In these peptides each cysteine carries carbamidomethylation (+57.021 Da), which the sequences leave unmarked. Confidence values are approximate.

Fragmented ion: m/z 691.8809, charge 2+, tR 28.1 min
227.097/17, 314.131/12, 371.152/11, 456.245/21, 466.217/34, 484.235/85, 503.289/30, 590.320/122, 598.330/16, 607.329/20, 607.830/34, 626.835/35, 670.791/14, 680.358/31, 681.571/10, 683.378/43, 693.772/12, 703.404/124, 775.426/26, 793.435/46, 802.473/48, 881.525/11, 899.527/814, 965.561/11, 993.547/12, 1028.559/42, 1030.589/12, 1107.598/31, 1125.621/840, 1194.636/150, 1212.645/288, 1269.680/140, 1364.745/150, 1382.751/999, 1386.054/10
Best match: LGSPEPVLSLSQR
Probability: 0.99
Modified residues: none | Molecular formula: C60H103N17O20 | Calculated mass: 1381.7565 Da | Precursor error: -6.7 ppm | Matched intensity: 93% | Bonds covered: 10 of 12 | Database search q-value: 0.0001 | Organism: Periconia digitata | Measured neutral mass: 1381.747 Da | Cleavage: one end was not made by the enzyme
Fragment assignments:
1382.751: parent
1125.621: y10
899.527: y8
1212.645: y11
1194.636: y11-18
1269.680: y12
703.404: y6
590.320: y5
484.235: b5
802.473: y7
793.435: b8
683.378: parent-17^2+
1028.559: y9
626.835: y12-17^2+
466.217: b5-18
1107.598: y10-18
680.358: b7
503.289: y4
775.426: b8-18
993.547: b10
314.131: SPE internal
965.561: a10
371.152: GSPE internal
881.525: y8-18

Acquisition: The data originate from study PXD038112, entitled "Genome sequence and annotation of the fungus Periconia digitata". The origin of the sample is Periconia digitata. Proteomic data were generated to support genome annotation of the fungus Periconia digitata, grown in several liquid media. Mycelium proteins were extracted sequentially with different buffers and analysed by LC-MS/MS. Sample conditions: strain: Y3 (CNCM I-4278); material: mycelium. Peptides were produced with trypsin as the protease. Spectrometer: timsTOF Pro.